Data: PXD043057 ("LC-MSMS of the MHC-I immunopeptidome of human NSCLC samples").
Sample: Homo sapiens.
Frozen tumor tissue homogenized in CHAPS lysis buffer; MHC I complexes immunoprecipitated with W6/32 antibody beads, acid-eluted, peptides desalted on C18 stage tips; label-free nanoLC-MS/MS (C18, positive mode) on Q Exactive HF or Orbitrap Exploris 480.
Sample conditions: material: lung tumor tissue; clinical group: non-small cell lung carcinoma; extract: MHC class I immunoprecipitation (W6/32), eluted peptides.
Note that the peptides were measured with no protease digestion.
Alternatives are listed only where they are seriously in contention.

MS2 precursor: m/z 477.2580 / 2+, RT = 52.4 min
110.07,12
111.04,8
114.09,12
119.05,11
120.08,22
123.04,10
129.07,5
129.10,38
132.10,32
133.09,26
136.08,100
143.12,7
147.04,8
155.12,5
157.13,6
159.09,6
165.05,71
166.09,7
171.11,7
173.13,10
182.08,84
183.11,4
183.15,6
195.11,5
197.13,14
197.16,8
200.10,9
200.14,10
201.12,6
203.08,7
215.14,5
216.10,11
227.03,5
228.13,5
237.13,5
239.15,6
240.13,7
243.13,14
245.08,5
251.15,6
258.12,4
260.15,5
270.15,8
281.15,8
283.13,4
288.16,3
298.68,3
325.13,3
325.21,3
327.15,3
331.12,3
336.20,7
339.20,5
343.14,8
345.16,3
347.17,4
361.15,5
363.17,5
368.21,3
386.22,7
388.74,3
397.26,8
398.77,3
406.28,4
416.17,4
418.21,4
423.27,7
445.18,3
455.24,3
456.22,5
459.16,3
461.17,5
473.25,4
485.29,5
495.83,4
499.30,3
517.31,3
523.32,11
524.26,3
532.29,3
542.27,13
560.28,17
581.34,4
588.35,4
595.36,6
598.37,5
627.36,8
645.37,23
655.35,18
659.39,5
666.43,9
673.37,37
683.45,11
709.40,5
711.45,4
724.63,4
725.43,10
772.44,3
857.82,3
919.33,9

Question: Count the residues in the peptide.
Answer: Residue count: 8.

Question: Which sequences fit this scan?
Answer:
#1 KAWSSIVY: 99%

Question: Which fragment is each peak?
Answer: y1 +Y at 182.08; y2 +V at 281.15; b2 +KA at 200.14; b3 +W at 386.22; b4 +S at 473.25; b5 +S at 560.28; b6 +I at 673.37; b7 +V at 772.44; b2-17 at 183.11; b3-18 at 368.21; b4-18 at 455.24; b4-17 at 456.22; b5-18 at 542.27; b6-18 at 655.35; a5 at 532.29; a6 at 645.37; SSI-18 internal at 270.15; SSI internal at 288.16; AWS-18 internal at 327.15; WSS-18 internal at 343.14; AWS internal at 345.16; WSS internal at 361.15; immonium Y at 136.08; immonium W at 159.09

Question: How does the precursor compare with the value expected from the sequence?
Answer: Error in ppm: -0.4 (calculated m/z 477.2582).

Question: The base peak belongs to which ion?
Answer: For m/z 136.08, the assignment is immonium Y: the immonium ion of tyrosine.

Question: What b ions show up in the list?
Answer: b2, b3, b4, b5, b6 and b7.